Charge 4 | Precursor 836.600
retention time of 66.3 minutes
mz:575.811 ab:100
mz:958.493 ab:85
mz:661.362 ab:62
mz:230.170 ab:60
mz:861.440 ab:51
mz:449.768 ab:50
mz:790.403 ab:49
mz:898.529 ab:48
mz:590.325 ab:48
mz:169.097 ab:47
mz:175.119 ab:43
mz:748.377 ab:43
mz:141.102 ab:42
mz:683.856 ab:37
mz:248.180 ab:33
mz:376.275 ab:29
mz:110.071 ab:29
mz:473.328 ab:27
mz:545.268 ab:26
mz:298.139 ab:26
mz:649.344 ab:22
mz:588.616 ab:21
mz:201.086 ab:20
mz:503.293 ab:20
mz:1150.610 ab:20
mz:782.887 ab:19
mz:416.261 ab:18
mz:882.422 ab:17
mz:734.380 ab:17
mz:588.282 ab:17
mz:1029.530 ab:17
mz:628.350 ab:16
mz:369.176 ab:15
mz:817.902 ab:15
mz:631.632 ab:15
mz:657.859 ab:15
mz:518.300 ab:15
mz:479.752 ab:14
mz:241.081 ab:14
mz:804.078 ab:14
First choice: [+229.1629]-RVIGQDHDFS[+79.9663]ES[+79.9663]S[+79.9663]EEEAPAEASSGALR [0.99]
Modified residues: a TMT 6/10/11-plex tag on the N-terminus, phosphorylation on S10, phosphorylation on S12 and phosphorylation on S13
Chemical formula: C126[13C]4H207N37[15N]O59P3
Monoisotopic mass: 3342.3683 Da
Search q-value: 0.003
Protein match: Nuclear autoantigen Sp-100 (SP100, P23497)
Observed mass: 3342.371 Da
Order not shown by the fragments: R1-D6, S10-E16, G24-L26
Peak assignments: 110.071 (H immonium), 141.102 (int(AP-28)), 169.097 (int(AP)), 175.119 (y1), 201.086 (int(EA)), 230.170 (intact tag), 298.139 (int(EAP)), 369.176 (int(EAPA)), 416.261 (y4), 449.768 (b6^2), 479.752 (y10^2), 503.293 (y5), 518.300 (b7^2), 575.811 (b8^2), 590.325 (y6), 649.344 (b9^2), 661.362 (y7), 683.856 (b10-98^2), 748.377 (b11-98^2), 790.403 (y8), 861.440 (y9), 898.529 (b6), 958.493 (y10), 1029.530 (y11), 1150.610 (b8)

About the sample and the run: Species: Homo sapiens. Experimental condition: strain: HuCCT1; material: biliary tract cancer cells; extract: IMAC phosphopeptide enrichment. The protein sample was treated with trypsin for digestion. Note that the instrument was Q Exactive.